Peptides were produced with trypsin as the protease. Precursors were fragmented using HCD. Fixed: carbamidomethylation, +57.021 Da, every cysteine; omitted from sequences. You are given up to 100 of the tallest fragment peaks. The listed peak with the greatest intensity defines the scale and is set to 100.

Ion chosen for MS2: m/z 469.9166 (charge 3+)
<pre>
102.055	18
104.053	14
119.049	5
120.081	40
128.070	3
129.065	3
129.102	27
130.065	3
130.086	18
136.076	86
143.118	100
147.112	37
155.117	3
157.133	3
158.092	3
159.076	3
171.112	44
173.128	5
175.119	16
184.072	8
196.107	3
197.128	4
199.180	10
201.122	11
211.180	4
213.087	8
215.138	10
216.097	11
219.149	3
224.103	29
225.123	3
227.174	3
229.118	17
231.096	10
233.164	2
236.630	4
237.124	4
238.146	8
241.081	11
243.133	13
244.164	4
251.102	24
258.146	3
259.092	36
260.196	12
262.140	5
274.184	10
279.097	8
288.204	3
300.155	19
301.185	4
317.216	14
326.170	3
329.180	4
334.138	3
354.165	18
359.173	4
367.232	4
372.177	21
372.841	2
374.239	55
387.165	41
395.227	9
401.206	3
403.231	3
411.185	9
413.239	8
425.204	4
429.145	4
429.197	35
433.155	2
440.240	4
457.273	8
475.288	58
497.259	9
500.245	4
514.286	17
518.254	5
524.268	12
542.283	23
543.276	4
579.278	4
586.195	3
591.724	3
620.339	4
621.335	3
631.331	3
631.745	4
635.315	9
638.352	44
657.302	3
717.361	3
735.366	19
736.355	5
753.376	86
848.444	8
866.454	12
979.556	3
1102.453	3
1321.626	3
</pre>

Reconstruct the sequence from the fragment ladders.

Precursor record: m/z 469.9166 | charge 3+ | neutral mass 1406.728 Da.

For the y series, read from the C-terminus and start from water plus a proton (19.018):
y1 147.112: +128.094 = K
y2 260.196: +113.084 = L/I
y3 317.216: +57.020 = G
y4 374.239: +57.023 = G
y5 475.288: +101.049 = T
y6 638.352: +163.064 = Y
y7 753.376: +115.024 = D
y8 866.454: +113.078 = L/I
y9 979.556: +113.102 = L/I
Taking the last y ion from MH+ leaves 428.18 = a gap that this step does not resolve

Take a proton (1.007) as the start and read the b series from the N-terminus:
b2 171.112: +170.105 = a mass that would fit A + V, or G + L/I
b3 300.155: +129.043 = E
b4 429.197: +129.042 = E
b5 542.283: +113.086 = L/I

Putting the steps together: (170.105 Da)EELLDYTGGLK. This is not a full sequence. L = Leu or Ile.

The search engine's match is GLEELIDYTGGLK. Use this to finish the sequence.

170.105 = GL (calculated 170.106)
The whole peptide comes to 1406.729 Da, against 1406.728 measured.

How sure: 99%
Annotated peaks: a_2 = 143.118 | y_7 = 753.376 | imm. Y = 136.076 | y_5 = 475.288 | y_4 = 374.239 | y_6 = 638.352 | b_2 = 171.112 | y_1 = 147.112 | internal EE = 259.092 | b_4 = 429.197 | y_1-H2O = 129.102 | internal DY-CO = 251.102 | b_5 = 542.283 | internal LEE = 372.177 | b_3 = 300.155 | y_7-H2O = 735.366 | internal LEE-H2O = 354.165 | imm. E = 102.055 | y_1-NH3 = 130.086 | a_5 = 514.286 | internal ID = 229.118 | y_3 = 317.216 | internal LE = 243.133 | y_2 = 260.196 | b_5-H2O = 524.268 | y_8 = 866.454 | internal EE-H2O = 241.081 | internal TGG = 216.097 | internal ID-CO = 201.122 | internal LI-CO = 199.180 | internal LE-CO = 215.138 | internal EE-CO = 231.096 | b_4-H2O = 411.185 | y_5 2+ = 238.146 | y_5-H2O = 457.273 | y_8-H2O = 848.444 | internal DY = 279.097 | y_7-NH3 = 736.355 | internal TGGL = 329.180 | y_6-H2O = 620.339 | internal TG = 159.076 | internal LE-H2O = 225.123 | internal LI = 227.174 | y_9 = 979.556